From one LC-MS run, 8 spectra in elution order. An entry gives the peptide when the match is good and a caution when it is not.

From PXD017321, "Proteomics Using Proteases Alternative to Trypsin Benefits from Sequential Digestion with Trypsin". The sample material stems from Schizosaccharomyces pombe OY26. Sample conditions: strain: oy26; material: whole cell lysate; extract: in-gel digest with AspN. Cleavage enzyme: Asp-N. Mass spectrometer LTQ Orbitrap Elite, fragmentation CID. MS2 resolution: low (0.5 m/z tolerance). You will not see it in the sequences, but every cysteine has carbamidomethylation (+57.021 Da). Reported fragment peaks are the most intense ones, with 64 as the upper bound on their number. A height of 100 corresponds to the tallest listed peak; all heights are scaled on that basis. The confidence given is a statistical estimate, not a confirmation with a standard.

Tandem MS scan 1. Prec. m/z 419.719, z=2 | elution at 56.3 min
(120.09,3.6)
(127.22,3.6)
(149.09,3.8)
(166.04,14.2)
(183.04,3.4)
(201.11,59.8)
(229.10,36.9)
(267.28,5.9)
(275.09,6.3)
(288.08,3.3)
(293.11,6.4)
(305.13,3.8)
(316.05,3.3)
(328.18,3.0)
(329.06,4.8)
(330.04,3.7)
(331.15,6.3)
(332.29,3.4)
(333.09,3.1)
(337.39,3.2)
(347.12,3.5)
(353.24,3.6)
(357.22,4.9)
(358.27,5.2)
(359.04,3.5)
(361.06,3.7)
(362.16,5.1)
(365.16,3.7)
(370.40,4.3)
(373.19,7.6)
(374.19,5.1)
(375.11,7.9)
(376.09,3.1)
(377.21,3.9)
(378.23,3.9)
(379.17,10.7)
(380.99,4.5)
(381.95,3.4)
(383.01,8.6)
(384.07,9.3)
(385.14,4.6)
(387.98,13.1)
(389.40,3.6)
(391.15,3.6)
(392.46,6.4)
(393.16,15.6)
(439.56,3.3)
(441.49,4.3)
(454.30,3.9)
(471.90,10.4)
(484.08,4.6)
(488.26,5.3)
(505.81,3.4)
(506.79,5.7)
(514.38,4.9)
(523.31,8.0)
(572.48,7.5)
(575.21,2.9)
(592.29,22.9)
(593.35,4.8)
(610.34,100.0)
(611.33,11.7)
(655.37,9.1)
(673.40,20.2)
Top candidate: DLSKQTF
Estimated confidence: confident
Protein's organism: Schizosaccharomyces pombe
Precursor neutral mass: 837.423 Da
Peaks accounted for: [(120.09, "imm F"), (166.04, "y1"), (201.11, "a2"), (229.10, "b2"), (267.28, "y2"), (288.08, "a3"), (377.21, "y3-18"), (378.23, "y3-17"), (523.31, "y4"), (592.29, "y5-18"), (610.34, "y5"), (611.33, "y5 13C"), (655.37, "b6-18"), (673.40, "b6")]

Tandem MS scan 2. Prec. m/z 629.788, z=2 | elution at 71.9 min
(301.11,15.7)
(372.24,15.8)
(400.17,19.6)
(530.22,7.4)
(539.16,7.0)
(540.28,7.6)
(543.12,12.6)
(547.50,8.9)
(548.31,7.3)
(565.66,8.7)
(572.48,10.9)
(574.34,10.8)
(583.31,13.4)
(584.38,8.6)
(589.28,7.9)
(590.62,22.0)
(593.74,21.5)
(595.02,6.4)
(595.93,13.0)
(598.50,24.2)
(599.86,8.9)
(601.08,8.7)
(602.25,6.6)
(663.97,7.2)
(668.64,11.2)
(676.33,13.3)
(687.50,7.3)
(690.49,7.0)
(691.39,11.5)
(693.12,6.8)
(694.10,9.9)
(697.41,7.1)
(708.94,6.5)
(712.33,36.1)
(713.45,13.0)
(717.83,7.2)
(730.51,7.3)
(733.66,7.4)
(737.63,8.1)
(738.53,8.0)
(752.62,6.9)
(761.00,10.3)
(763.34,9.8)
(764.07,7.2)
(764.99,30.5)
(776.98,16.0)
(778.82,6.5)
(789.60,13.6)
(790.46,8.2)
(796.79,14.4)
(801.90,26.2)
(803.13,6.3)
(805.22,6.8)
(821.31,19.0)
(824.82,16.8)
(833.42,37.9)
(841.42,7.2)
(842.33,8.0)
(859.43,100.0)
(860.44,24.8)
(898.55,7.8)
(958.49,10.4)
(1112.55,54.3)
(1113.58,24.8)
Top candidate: DANVFEEHGIQ
Estimated confidence: confident
Protein's organism: Schizosaccharomyces pombe
Precursor neutral mass: 1257.561 Da
Peaks accounted for: [(301.11, "b3"), (372.24, "a4"), (400.17, "b4"), (530.22, "b5-17"), (572.48, "y10^2+"), (583.31, "y5"), (676.33, "b6"), (712.33, "y6"), (713.45, "y6 13C"), (805.22, "b7"), (841.42, "y7-18"), (842.33, "y7-17"), (859.43, "y7"), (860.44, "y7 13C"), (958.49, "y8"), (1112.55, "b10"), (1113.58, "b10 13C")]

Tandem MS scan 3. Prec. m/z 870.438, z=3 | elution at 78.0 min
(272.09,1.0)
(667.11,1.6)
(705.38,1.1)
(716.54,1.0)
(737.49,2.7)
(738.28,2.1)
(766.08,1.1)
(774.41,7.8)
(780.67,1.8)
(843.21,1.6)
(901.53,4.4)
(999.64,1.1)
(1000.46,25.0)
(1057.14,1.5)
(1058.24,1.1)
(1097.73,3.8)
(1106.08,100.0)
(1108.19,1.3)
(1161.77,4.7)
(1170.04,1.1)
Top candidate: DGVQPNPTVGNVNQGLEIVKKENC
Estimated confidence: tentative
Precursor neutral mass: 2608.292 Da
Peaks accounted for: [(272.09, "b3"), (737.49, "y20^3+"), (1000.46, "y18^2+")]

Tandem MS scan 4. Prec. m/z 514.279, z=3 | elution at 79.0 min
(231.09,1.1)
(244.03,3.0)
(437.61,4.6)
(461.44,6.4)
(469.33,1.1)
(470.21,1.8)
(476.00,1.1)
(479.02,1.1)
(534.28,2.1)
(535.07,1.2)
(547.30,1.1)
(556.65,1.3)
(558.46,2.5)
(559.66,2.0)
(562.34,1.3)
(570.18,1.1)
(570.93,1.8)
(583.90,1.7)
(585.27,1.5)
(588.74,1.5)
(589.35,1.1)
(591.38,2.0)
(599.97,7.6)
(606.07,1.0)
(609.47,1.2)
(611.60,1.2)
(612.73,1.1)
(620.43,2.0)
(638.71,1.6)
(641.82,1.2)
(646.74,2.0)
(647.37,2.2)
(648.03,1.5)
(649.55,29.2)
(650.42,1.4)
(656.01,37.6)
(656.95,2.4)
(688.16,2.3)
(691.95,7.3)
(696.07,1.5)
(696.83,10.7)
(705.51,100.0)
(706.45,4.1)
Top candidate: DQVNLFRGHTAAVL
Estimated confidence: confident
Protein's organism: Schizosaccharomyces pombe
Precursor neutral mass: 1539.815 Da
Peaks accounted for: [(244.03, "b2"), (599.97, "y11^2+"), (620.43, "b11^2+"), (649.55, "y12^2+"), (656.01, "b12^2+"), (696.83, "b13-17^2+ or b13-18^2+"), (705.51, "b13^2+")]

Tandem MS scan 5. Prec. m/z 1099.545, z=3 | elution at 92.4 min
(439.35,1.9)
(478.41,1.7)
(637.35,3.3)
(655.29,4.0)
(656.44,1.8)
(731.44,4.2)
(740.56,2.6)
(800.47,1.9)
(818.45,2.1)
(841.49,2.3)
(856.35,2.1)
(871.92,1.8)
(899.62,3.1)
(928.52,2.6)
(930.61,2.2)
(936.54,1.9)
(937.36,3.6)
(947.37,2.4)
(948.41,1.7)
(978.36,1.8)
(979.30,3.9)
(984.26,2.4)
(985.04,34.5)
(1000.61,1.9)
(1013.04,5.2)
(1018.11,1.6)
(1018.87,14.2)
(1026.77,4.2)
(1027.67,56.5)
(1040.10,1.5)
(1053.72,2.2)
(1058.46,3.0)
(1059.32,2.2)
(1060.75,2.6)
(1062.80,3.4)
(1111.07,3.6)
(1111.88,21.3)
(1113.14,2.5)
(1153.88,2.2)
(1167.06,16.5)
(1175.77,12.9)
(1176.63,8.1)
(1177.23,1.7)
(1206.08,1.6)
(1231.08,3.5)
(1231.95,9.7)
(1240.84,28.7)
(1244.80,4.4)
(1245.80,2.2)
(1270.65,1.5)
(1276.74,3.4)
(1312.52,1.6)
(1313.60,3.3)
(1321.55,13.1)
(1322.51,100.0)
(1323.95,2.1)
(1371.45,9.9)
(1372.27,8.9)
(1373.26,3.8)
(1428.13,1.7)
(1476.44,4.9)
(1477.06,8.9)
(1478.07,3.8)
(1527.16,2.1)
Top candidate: DETPLVYEEPAPPFSGQSNGKLVTTTVKEY
Estimated confidence: confident
Protein's organism: Schizosaccharomyces pombe
Precursor neutral mass: 3295.613 Da
Peaks accounted for: [(637.35, "b6-18"), (655.29, "b6"), (656.44, "b6 13C"), (740.56, "y6"), (818.45, "b7"), (841.49, "y7"), (947.37, "b8"), (948.41, "b8 13C"), (1062.80, "y20^2+"), (1111.07, "y21^2+"), (1167.06, "y22-17^2+ or y22-18^2+"), (1175.77, "y22^2+"), (1231.95, "y23-17^2+"), (1321.55, "y24^2+"), (1371.45, "y25^2+ or b26-18^2+"), (1476.44, "y27^2+")]

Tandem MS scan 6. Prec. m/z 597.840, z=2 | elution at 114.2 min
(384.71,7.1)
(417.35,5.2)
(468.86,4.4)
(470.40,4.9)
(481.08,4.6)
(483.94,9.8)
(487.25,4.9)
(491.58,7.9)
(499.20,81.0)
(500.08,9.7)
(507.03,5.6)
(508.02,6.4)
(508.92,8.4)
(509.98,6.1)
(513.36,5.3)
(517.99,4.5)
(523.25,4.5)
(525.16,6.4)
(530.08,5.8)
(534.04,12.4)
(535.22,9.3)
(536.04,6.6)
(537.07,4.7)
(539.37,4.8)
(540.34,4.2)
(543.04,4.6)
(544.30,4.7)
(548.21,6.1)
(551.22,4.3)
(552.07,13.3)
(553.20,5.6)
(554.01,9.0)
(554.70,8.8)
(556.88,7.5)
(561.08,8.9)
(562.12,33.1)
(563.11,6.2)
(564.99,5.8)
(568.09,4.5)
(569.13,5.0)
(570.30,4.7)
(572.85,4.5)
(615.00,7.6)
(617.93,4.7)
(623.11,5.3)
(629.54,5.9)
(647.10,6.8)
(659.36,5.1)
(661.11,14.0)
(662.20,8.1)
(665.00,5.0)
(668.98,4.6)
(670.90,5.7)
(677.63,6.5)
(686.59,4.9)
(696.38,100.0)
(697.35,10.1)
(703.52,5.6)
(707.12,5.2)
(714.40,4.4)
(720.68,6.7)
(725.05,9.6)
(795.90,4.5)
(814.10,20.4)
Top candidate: DLQILISPAGAP
Estimated confidence: tentative
Precursor neutral mass: 1193.665 Da
Peaks accounted for: [(499.20, "y6"), (500.08, "y6 13C"), (696.38, "b6"), (697.35, "b6 13C")]

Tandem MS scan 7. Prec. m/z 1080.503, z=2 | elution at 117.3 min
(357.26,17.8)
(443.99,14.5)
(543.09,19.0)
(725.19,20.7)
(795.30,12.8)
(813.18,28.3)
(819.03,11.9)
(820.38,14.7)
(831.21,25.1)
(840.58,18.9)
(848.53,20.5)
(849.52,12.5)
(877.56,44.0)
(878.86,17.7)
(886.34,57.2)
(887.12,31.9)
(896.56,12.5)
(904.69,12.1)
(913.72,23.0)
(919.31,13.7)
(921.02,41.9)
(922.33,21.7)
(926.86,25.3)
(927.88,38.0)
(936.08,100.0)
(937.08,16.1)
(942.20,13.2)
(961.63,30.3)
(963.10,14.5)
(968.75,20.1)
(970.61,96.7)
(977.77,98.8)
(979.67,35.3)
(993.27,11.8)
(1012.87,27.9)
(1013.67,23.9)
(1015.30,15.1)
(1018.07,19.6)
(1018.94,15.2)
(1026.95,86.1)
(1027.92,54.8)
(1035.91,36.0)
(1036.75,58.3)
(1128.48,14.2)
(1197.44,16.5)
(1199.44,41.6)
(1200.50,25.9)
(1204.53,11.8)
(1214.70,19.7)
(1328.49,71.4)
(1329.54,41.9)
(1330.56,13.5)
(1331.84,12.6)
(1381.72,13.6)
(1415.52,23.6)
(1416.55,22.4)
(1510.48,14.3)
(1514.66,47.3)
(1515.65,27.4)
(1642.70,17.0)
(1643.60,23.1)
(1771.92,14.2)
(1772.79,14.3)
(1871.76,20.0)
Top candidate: DDDSSFYGKLAESVQEVSIA
Estimated confidence: confident
Protein's organism: Schizosaccharomyces pombe
Precursor neutral mass: 2158.991 Da
Peaks accounted for: [(886.34, "b16^2+"), (936.08, "b17^2+"), (961.63, "y9"), (979.67, "b18^2+"), (1015.30, "b9"), (1035.91, "b19^2+"), (1128.48, "b10"), (1199.44, "b11"), (1200.50, "b11 13C"), (1328.49, "b12"), (1329.54, "b12 13C"), (1415.52, "b13"), (1416.55, "b13 13C"), (1514.66, "b14"), (1515.65, "b14 13C"), (1642.70, "b15"), (1771.92, "b16"), (1772.79, "b16 13C")]

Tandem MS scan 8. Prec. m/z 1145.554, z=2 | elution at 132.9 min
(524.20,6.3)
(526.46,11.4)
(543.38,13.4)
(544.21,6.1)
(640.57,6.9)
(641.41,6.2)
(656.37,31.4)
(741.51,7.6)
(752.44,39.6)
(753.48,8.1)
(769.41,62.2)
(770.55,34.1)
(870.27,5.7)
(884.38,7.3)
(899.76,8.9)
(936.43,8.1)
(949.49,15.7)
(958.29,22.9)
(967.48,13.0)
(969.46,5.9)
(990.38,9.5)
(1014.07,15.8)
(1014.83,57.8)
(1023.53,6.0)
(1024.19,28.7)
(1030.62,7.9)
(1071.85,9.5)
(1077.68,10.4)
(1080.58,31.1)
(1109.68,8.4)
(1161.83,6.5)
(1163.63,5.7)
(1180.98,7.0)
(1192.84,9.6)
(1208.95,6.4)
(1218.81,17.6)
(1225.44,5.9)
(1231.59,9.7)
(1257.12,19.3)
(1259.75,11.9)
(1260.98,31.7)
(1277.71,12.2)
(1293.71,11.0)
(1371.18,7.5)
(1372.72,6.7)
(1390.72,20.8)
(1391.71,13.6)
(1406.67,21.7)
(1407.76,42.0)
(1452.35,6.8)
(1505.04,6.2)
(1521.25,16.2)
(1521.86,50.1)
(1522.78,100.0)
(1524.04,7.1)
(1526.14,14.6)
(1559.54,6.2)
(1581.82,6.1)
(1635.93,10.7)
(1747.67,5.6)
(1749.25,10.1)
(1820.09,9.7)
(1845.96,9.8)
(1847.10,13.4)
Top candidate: DNEIALIDPETSMEEASSILI
Estimated confidence: fairly confident
Protein's organism: Schizosaccharomyces pombe
Precursor neutral mass: 2289.093 Da
Peaks accounted for: [(543.38, "b5"), (544.21, "b5 13C"), (656.37, "b6"), (741.51, "a7"), (752.44, "b7-17"), (753.48, "b7-17 13C"), (769.41, "b7"), (770.55, "b7 13C"), (884.38, "b8"), (1406.67, "y13"), (1521.86, "y14"), (1845.96, "b17"), (1847.10, "b17 13C")]